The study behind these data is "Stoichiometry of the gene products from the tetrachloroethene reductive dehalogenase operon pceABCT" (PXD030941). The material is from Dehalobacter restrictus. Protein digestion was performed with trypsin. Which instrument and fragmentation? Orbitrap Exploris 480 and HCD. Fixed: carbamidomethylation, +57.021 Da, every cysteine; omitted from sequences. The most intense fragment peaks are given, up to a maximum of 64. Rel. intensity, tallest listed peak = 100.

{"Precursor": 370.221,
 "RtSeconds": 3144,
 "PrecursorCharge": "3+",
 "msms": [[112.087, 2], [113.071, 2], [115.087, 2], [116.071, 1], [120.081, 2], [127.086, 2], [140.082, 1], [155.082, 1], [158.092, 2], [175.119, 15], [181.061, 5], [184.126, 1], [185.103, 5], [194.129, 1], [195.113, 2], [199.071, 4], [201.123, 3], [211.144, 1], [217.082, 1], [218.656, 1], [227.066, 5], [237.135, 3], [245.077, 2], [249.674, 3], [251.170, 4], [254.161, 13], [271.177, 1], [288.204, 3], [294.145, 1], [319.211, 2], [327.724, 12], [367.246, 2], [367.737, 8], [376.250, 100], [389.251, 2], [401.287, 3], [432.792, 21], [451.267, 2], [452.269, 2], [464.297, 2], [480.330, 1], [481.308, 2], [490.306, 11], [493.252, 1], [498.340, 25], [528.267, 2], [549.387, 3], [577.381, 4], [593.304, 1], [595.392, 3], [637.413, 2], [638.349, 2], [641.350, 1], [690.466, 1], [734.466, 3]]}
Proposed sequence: EDLPRPLLR (almost certain, 99%)
Chemical formula: C49H85N15O14; Calculated mass: 1107.6400 Da; Intensity explained: 82%; Backbone bonds with an ion: 8 of 8; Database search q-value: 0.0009; Source protein: S1 RNA-binding domain-containing protein (GQ588_12010, A0A857DJ43); Location: 621-629; Neutral mass: 1107.641 Da; Order not shown by the fragments: none
Identified fragments: imm(R-NH3) (112.09), y1-NH3 (158.09), y1 (175.12), internal-LP (211.14), a2 (217.08), b2-H2O (227.07), b2 (245.08), y4²⁺ (249.67), y6³⁺ (251.17), internal-PR (254.16), y2-NH3 (271.18), y2 (288.20), y5-NH3²⁺ (319.21), y5²⁺ (327.72), internal-LPR (367.25), y6-NH3²⁺ (367.74), y6²⁺ (376.25), y3 (401.29), y7²⁺ (432.79), internal-LPRP (464.30), y4-H2O (480.33), y4-NH3 (481.31), y8²⁺ (490.31), y4 (498.34), internal-PRPLL (577.38), b5-H2O (593.30), y5-NH3 (637.41), y6-NH3 (734.47)